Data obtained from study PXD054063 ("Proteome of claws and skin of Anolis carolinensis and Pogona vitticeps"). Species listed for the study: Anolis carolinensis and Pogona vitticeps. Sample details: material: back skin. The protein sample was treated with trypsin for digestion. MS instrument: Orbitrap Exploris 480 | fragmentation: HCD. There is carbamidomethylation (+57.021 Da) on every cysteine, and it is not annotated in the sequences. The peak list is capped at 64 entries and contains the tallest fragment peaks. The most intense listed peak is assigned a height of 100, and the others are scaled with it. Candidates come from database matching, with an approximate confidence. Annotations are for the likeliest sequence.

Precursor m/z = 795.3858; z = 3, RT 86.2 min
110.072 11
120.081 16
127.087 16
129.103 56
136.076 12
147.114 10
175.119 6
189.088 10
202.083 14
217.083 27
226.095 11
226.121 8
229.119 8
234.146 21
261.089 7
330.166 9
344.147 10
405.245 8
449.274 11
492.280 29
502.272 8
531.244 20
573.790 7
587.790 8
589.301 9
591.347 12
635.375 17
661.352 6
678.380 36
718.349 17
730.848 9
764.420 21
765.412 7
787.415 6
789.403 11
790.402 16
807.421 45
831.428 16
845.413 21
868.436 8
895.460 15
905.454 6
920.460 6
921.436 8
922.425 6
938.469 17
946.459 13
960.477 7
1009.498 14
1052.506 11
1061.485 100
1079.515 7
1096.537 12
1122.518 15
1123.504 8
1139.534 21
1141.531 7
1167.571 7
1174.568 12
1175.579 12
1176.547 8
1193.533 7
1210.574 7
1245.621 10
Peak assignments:
1061.485,b9
129.103,y1-H2O
807.421,y7
678.380,y6
492.280,y4
217.083,b2
234.146,y2
1139.534,y10
531.244,b9^2+
938.469,y8
718.349,b6
831.428,b7
790.402,y7-NH3
1122.518,y10-NH3
202.083,SN internal
946.459,b8
591.347,y5
1175.579,b10 M+1
1174.568,b10
1052.506,y9
789.403,y7-H2O
189.088,a2
1245.621,b11
147.114,y1
344.147,IDD internal
330.166,b3
589.301,b5
587.790,b10^2+
229.119,ID internal
502.272,ELKM internal
921.436,y8-NH3
405.245,y3
1210.574,y11
1193.533,y11-NH3
261.089,ME internal
920.460,y8-H2O
661.352,y6-NH3
Candidates, best first:
1. SELKMEIDDLASNMESVSK(carb)SK: probable
Mods: carbamylation on K19 | Molecular formula: C97H166N26O39S2 | Calculated mass: 2383.1247 Da | Bonds covered: 18 of 20 | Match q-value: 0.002 | Neutral mass: 2383.136 Da | Residues whose order the peaks leave open: S1-E2, K4-M5